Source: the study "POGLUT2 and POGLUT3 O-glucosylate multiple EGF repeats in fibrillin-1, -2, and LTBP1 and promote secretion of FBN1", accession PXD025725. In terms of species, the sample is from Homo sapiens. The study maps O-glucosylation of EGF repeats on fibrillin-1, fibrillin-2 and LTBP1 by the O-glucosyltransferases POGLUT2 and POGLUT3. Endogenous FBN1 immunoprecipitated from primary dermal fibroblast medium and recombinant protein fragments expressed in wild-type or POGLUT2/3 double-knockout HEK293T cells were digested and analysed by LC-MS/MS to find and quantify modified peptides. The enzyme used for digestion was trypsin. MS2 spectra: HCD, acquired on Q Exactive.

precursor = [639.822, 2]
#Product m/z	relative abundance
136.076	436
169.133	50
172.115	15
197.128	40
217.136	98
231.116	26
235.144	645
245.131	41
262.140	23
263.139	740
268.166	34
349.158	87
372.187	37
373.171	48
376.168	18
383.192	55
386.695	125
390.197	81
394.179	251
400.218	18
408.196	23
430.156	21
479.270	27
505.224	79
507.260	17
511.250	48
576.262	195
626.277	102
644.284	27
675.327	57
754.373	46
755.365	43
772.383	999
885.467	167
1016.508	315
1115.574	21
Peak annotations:
* 885.467 = y8
* 394.179 = b4
* 507.260 = b5 +I
* 772.383 = b8 +GHA
* 386.695 = b8(2+)
* 376.168 = b4-H2O
* 754.373 = b8-H2O
* 755.365 = b8-NH3
* 479.270 = a5
ID: QHAGIGHAM(ox)VNK
Match probability: 80%
Precursor neutral mass: 1277.629 Da